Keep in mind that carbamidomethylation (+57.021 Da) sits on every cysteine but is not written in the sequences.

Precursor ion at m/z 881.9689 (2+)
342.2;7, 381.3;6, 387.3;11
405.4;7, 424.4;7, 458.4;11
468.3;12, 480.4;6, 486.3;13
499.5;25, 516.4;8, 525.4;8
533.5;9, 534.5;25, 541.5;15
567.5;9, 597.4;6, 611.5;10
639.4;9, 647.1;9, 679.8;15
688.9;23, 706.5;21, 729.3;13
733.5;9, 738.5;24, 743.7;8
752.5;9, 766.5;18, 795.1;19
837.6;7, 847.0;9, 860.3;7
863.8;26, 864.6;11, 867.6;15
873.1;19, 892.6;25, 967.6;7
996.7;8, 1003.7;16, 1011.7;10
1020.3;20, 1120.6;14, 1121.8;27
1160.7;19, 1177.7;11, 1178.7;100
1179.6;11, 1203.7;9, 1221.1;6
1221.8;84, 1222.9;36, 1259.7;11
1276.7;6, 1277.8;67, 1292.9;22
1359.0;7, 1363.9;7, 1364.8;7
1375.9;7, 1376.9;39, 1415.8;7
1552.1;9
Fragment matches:
ion	m/z
b4	387.3
y4	405.4
a5	458.4
b5	486.3
y5-H2O	516.4
y5	534.5
b6-H2O	567.5
y12²⁺	639.4
y13²⁺	688.9
y7	706.5
y14²⁺	738.5
y15²⁺	795.1
p-H2O²⁺	873.1
y8	892.6
y9-NH3	1003.7
y10	1121.8
y11-H2O	1160.7
y11	1178.7
y11+i	1179.6
y12	1277.8
y13	1376.9
b14	1415.8
Assignment: SSIVVVGTQWGDEGK[+8.0142]GK[+8.0142]
Match probability: 0.99
Chemical formula: C64[13C]12H123N17[15N]4O26
Theoretical neutral mass: 1761.9232 Da
Precursor mass error: +0.0 ppm
Matched intensity: 48%
Bonds covered: 11 of 16
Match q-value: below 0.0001
From protein: Adenylosuccinate synthetase (purA, P65884)
Position in protein: 2-18
Taxon: Staphylococcus aureus
Precursor neutral mass: 1761.923 Da

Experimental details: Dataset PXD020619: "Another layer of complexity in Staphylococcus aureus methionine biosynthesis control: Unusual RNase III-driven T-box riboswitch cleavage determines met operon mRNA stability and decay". Sample source (organism): Staphylococcus aureus subsp. aureus str. Newman. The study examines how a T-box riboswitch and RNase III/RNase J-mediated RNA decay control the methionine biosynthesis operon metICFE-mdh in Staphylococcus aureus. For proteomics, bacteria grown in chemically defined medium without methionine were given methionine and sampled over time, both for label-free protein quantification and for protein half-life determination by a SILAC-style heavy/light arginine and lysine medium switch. The proteins had been digested by trypsin. The fragment scans are low resolution (about ±0.5 m/z).